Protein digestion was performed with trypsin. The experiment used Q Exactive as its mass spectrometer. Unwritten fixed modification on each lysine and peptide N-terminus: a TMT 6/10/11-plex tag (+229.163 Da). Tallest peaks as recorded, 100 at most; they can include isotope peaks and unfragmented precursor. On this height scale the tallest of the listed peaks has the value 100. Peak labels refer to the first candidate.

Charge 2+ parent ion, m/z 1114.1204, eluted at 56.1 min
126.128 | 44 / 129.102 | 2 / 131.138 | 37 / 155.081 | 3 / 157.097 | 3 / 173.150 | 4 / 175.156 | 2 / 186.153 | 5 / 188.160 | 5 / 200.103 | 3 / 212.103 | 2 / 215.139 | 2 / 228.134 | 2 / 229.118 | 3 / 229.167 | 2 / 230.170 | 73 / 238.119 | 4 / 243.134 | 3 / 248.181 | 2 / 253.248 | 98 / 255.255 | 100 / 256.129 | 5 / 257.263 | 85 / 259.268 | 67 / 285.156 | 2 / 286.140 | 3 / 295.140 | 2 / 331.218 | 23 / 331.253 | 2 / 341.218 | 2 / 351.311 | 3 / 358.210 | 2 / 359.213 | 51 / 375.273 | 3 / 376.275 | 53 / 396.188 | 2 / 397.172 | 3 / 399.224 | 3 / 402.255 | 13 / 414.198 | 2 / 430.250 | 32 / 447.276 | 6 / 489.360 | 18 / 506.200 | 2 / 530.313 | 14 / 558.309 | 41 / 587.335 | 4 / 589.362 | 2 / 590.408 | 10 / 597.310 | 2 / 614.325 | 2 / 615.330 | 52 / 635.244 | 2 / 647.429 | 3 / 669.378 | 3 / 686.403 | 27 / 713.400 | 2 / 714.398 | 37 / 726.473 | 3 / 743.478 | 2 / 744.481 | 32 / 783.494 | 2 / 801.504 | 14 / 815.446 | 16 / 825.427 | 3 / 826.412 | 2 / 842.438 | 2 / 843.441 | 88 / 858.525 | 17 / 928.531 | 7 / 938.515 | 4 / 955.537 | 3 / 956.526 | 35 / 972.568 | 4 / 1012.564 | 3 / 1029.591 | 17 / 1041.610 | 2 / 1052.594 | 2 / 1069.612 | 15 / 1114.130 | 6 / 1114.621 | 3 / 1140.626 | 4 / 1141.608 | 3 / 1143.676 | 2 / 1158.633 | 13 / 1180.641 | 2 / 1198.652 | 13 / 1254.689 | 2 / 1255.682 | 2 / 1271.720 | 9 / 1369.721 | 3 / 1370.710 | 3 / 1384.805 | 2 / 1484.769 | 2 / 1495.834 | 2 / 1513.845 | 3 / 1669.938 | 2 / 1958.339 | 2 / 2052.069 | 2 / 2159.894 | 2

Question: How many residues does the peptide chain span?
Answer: It contains 18 residues.

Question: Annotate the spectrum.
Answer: 126.128 (reporter ion); 129.102 (internal GV-CO); 131.138 (reporter ion); 155.081 (internal GP); 157.097 (internal GV); 200.103 (internal AQ); 212.103 (internal GGP); 215.139 (internal TI); 229.118 (internal VE); 230.170 (intact tag); 238.119 (internal PGT-H2O); 243.134 (internal EI); 256.129 (internal PGT); 285.156 (internal QGV); 286.140 (internal GVE); 331.218 (a1); 359.213 (b1); 376.275 (y1); 399.224 (internal GVEI); 402.255 (a2); 414.198 (internal QGVE); 430.250 (b2); 489.360 (y2); 530.313 (a3); 558.309 (b3); 587.335 (a4); 590.408 (y3); 615.330 (b4); 647.429 (y4); 686.403 (a5); 714.398 (b5); 726.473 (y5-H2O); 744.481 (y5); 783.494 (y6-H2O); 801.504 (y6); 815.446 (a6); 825.427 (b6-H2O); 826.412 (b6-NH3); 843.441 (b6); 858.525 (y7); 928.531 (a7); 938.515 (b7-H2O); 955.537 (y8-NH3); 956.526 (b7); 972.568 (y8); 1012.564 (y9-NH3); 1029.591 (y9); 1041.610 (a8); 1069.612 (b8); 1140.626 (y10-H2O); 1141.608 (y10-NH3); 1158.633 (y10); 1180.641 (b9-H2O); 1198.652 (b9); 1254.689 (y11-NH3); 1255.682 (b10); 1271.720 (y11); 1369.721 (b11); 1384.805 (y12); 1495.834 (y13-H2O); 1513.845 (y13); 1669.938 (y15)

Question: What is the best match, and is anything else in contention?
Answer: EAQGVEIIEGNGGPGTIK (99%)

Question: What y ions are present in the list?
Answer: y1, y2, y3, y4, y5, y6, y7, y8, y9, y10, y11, y12, y13 and y15.

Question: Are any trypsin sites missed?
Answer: No missed sites.